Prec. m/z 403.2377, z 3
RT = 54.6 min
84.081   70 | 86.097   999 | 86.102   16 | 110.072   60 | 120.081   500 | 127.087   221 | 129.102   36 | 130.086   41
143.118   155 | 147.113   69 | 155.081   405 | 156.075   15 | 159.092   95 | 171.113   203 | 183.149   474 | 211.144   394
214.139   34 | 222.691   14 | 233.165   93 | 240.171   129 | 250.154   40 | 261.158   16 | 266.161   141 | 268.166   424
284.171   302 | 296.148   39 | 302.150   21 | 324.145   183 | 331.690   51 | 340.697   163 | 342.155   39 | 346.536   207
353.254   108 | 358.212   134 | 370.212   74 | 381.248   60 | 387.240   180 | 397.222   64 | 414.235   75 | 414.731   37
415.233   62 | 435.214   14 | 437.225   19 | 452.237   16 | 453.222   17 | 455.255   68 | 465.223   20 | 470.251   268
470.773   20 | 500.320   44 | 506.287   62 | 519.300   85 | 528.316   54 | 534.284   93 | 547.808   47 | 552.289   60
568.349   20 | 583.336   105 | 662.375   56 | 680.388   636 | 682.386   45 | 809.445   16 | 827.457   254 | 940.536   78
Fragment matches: 147.113 = y1; 284.171 = y2; 470.251 = y3; 583.336 = y4; 680.388 = y5; 340.697 = y5^2+; 827.457 = y6; 414.235 = y6^2+; 940.536 = y7; 470.773 = y7^2+; 519.300 = y8^2+; 346.536 = y8^3+; 547.808 = y9^2+; 171.113 = b2; 268.166 = b3; 381.248 = b4; 528.316 = b5; 129.102 = y1-18; 130.086 = y1-17; 266.161 = y2-18; 452.237 = y3-18; 453.222 = y3-17; 250.154 = b3-18; 143.118 = a2; 240.171 = a3; 353.254 = a4; 500.320 = a5; 127.087 = internal GP-28; 155.081 = internal GP; 183.149 = internal PL-28; 211.144 = internal PL; 233.165 = internal LF-28; 261.158 = internal LF; 296.148 = internal WH-28; 324.145 = internal WH; 358.212 = internal PLF; 397.222 = internal PLW; 415.233 = internal GPLF; 534.284 = internal PLWH; 568.349 = internal PLFPL; 84.081 = imm K-17; 86.097 = imm L/I; 110.072 = imm H; 120.081 = imm F; 159.092 = imm W
Peptide candidates:
* IGPLFPLWHK (99%)
Formula: C62H90N14O11
Calculated monoisotopic mass: 1206.6913 Da
Precursor error: -0.1 ppm
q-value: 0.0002
Protein match: NADH dehydrogenase [ubiquinone] 1 alpha subcomplex subunit 9, mitochondrial (PSYICH_LOCUS11014, A0A9P0GI26)
Species: Psylliodes chrysocephalus
Stretches of unproven order: none

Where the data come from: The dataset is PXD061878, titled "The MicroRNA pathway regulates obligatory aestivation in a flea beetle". Taxonomy: Psylliodes chrysocephalus. Sample conditions: material: whole body, adult females (pool of 4). The digestion used trypsin. Acquired on Q Exactive with HCD.